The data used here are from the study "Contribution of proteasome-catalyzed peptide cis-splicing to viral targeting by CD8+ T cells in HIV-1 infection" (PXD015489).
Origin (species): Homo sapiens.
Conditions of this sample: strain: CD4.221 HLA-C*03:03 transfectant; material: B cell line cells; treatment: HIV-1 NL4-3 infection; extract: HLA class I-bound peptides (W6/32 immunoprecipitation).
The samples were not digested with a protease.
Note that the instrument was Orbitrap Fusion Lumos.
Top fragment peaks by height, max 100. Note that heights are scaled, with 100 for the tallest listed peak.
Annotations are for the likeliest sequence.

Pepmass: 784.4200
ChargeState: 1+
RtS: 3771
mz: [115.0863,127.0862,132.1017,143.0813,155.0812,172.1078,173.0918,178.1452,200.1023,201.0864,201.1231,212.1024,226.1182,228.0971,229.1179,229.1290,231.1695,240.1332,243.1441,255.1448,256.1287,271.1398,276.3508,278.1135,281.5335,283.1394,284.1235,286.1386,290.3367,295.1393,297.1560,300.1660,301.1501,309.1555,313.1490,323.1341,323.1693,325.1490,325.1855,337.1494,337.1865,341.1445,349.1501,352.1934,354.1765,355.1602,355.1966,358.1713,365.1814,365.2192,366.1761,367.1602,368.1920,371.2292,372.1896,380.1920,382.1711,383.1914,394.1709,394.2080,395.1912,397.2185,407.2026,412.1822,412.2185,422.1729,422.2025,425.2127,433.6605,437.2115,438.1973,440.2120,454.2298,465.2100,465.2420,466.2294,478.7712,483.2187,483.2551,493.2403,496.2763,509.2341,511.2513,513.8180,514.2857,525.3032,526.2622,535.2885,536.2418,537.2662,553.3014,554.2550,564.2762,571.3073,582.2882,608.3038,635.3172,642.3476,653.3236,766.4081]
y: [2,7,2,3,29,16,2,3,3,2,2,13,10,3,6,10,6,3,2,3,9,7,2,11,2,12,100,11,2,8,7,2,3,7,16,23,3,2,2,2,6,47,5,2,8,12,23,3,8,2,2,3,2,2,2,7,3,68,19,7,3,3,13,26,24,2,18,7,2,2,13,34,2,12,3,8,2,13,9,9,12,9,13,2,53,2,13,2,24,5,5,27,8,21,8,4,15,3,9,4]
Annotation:
132.1017  y1+ +L
231.1695  y2+ +V
514.2857  y5+ +PGE
571.3073  y6+ +G
642.3476  y7+ +A
143.0813  b2+ +AA
271.1398  b4+ +AG
368.1920  b5+ +P
425.2127  b6+ +G
554.2550  b7+ +E
653.3236  b8+ +V
496.2763  y5-H2O+
553.3014  y6-H2O+
407.2026  b6-H2O+
536.2418  b7-H2O+
635.3172  b8-H2O+
115.0863  a2+
243.1441  a4+
397.2185  a6+
526.2622  a7+
766.4081  p-H2O+
200.1023  int(AAG)
212.1024  int(GPG)
226.1182  int(AGP)
283.1394  int(AGPG)
284.1235  int(PGE)
286.1386  int(GEV)
297.1560  int(AAGP)
341.1445  int(GPGE)
383.1914  int(PGEV)
Assignment: AAAGPGEVL
Estimated confidence: 0.99
Modifications: none; Calculated mass: 783.4127 Da; Precursor mass error: +0.1 ppm; Explained intensity: 48%; Protein match: Zinc finger protein 574 (ZNF574, Q6ZN55); Species: Homo sapiens; Order not shown by the fragments: none